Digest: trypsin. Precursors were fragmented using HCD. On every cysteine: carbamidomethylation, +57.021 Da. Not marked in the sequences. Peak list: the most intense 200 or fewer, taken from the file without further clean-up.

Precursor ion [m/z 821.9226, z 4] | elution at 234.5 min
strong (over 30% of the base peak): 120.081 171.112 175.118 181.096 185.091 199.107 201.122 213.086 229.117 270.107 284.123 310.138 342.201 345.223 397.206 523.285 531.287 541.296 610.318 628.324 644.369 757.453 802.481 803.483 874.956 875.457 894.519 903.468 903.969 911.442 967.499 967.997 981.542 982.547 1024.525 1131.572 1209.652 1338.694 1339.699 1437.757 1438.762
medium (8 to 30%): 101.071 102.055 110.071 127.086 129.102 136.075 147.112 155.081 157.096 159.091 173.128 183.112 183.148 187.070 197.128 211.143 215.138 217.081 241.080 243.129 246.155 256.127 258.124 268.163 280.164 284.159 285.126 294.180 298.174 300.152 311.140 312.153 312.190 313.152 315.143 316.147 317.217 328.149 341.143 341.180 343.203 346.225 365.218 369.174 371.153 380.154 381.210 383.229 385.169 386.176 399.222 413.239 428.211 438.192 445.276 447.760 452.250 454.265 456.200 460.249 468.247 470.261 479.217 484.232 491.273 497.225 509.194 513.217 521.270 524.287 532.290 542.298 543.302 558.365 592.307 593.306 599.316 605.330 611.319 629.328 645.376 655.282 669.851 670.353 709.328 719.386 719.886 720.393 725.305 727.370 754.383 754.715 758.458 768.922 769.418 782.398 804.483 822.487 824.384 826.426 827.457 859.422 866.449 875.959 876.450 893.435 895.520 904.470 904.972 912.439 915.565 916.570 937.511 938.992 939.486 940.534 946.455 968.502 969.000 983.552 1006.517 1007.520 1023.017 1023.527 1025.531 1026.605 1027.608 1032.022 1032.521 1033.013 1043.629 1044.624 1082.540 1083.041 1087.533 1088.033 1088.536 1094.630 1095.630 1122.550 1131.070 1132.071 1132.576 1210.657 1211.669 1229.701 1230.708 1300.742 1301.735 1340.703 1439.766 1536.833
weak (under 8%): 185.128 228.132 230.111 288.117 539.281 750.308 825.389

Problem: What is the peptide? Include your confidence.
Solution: SPLTAASPGELPTEGAGPDVVEDISHLLADVAR (98%)

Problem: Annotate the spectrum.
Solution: y(9) (981.542), y(6) (644.369), y(3) (345.223), y(17)(2+) (903.468), y(17)(2+) M+1 (903.969), int. PGE (284.123), y(12) (1338.694), int. PT-H2O (181.096), b(10) (911.442), int. IS (201.122), b(6) (541.296), b(11) (1024.525), int. VA (171.112), y(5) (531.287), y(7) (757.453), int. GPD (270.107), y(16)(2+) M+1 (875.457), y(19)(2+) M+1 (967.997), y(8) (894.519), int. PT (199.107), y(19)(2+) (967.499), b(6)-H2O (523.285), int. PD (213.086), y(1) (175.118), b(7)-H2O (610.318), y(12) M+1 (1339.699), int. PTE-H2O (310.138), b(7) (628.324), y(16)(2+) (874.956), y(13) (1437.757), y(9) M+1 (982.547), y(11) (1209.652), b(2) (185.091), int. PGEL (397.206), y(22)(2+) M+1 (1131.572), y(13) M+1 (1438.762), y(10) (1094.630), y(13)(2+) (719.386), y(17)(2+) M+2 (904.470), int. PG (155.081), b(5)-H2O (452.250), imm(E) (102.055), y(11) M+1 (1210.657), int. PLT-H2O (294.180), b(11)-H2O (1006.517), b(10) M+1 (912.439), imm(H) (110.071), int. PDV (312.153), y(4) (460.249), y(19)(2+) M+2 (968.502), y(6) M+1 (645.376), b(10)-H2O (893.435), int. PTEG (385.169), y(7) M+1 (758.458), b(5) (470.261), a(2) (157.096), y(14)(2+) M+1 (769.418), b(11) M+1 (1025.531), int. PTE (328.149), int. SPGE (371.153), y(22)(3+) (754.383), y(10) M+1 (1095.630), b(4) (399.222), y(13)(2+) M+1 (719.886), y(8) M+1 (895.520), y(18)(2+) M+1 (939.486), b(4)-H2O (381.210), y(22)(2+) M+2 (1132.071), int. PLT (312.190), y(22)(2+) (1131.070), y(14)(2+) (768.922), y(16)(2+) M+2 (875.959), int. PL (211.143), b(3) (298.174), b(3)-H2O (280.164), int. PL-CO (183.148), b(7) M+1 (629.328), int. GPDV (369.174), y(17)(2+) M+3 (904.972), y(12)(2+) (669.851), int. IS-CO (173.128), y(12) M+2 (1340.703), y(13) M+2 (1439.766), y(20)(2+) M+1 (1032.521), int. ASP (256.127), y(2) (246.155), y(21)(2+) M+1 (1083.041), y(5) M+1 (532.290), int. PLTAA (454.265), int. GEL (300.152), y(21)(2+) (1082.540), int. PLTA (383.229), y(18)(2+) (938.992), b(7)-H2O M+1 (611.319), b(6) M+1 (542.298), b(11)-H2O M+1 (1007.520), y(22)(3+) M+1 (754.715), int. AGPD (341.143), y(15)(2+) (826.426), y(22)-NH3(2+) (1122.550), int. LT-H2O (197.128), y(20)(2+) (1032.022), b(9) (782.398), y(3) M+1 (346.225), y(8)(2+) (447.760), int. LT (215.138), b(6)-H2O M+1 (524.287), y(11)(2+) (605.330), y(16)-NH3(2+) (866.449), b(6) M+2 (543.302), y(20)-H2O(2+) (1023.017), int. PG-CO (127.086), int. IS-H2O (183.112), y(9) M+2 (983.552), y(14) (1536.833), y(19)(2+) M+3 (969.000), int. PGE M+1 (285.126), y(20)-H2O(2+) M+1 (1023.527), y(12)(2+) M+1 (670.353), int. ASPG (313.152), y(11) M+2 (1211.669), int. DIS (316.147), int. GE (187.070), y(9)(2+) (491.273), y(13)(2+) M+2 (720.393), y(22)(2+) M+3 (1132.576), int. PTE-H2O M+1 (311.140), int. AAS (230.111), int. TEG (288.117), int. LA (185.128)
Probably co-isolated: DLIAWQIPFLGAGIK (2+), giving y(1) (147.112), b(2) (229.117), y(3) (317.217), b(3) (342.201), b(4) (413.239), y(5) (445.276), b(5) (599.316), b(6) (727.370), y(8) (802.481), y(9) (915.565), b(8) (937.511), y(11) (1229.701), y(12) (1300.742)